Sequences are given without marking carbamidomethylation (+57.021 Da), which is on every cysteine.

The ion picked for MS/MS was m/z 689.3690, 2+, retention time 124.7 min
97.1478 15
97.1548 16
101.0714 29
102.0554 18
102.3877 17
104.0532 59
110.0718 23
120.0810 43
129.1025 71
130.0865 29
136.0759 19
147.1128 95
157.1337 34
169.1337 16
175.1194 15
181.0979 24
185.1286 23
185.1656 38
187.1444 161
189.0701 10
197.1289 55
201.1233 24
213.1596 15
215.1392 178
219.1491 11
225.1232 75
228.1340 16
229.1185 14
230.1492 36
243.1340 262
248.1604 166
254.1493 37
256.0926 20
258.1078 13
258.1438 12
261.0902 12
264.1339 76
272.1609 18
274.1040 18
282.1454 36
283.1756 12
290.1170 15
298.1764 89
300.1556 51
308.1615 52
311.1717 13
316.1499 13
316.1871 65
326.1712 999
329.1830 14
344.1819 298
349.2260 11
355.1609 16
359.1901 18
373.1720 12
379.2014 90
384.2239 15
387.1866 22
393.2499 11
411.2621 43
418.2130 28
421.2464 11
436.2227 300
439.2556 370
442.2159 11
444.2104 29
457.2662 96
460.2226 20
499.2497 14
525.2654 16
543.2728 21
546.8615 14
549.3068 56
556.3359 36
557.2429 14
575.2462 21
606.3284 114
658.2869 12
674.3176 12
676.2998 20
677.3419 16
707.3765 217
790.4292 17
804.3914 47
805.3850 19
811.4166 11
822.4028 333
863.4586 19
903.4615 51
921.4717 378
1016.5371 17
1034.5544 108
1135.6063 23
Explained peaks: y1 +K (147.1128) | y2 +T (248.1604) | y3 +M (379.2014) | y4 +G (436.2227) | y5 +I (549.3068) | y6 +G (606.3284) | y7 +T (707.3765) | y8 +D (822.4028) | y9 +V (921.4717) | y10 +I (1034.5544) | y11 +T (1135.6063) | b2 +(fo)-TL (243.1340) | b3 +T (344.1819) | b4 +I (457.2662) | b5 +V (556.3359) | y1-H2O (129.1025) | y1-NH3 (130.0865) | y2-H2O (230.1492) | y4-H2O (418.2130) | y8-H2O (804.3914) | y9-H2O (903.4615) | y10-H2O (1016.5371) | b2-H2O (225.1232) | b3-H2O (326.1712) | b4-H2O (439.2556) | b8-H2O (811.4166) | a1 (102.0554) | a2 (215.1392) | a3 (316.1871) | IV-CO internal (185.1656) | GM internal (189.0701) | IV internal (213.1596) | GIG internal (228.1340) | TGI-H2O internal (254.1493) | DTG-H2O internal (256.0926) | TGI internal (272.1609) | DTG internal (274.1040) | GMT internal (290.1170) | VDT internal (316.1499) | TGIG internal (329.1830) | VDTG internal (373.1720) | DTGI internal (387.1866) | Imm-M (104.0532)
Best hit: (fo)-TLTIVDTGIGMTK (45%); or (fo)-TLTLVDTGIGMTK (45%)
Mass alone cannot separate the I and L versions.

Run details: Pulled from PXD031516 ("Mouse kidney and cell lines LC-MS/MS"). Organism of origin: Mus musculus. Sample conditions: genotype: wild type. Proteolysis: trypsin. Note that fragmentation was by HCD.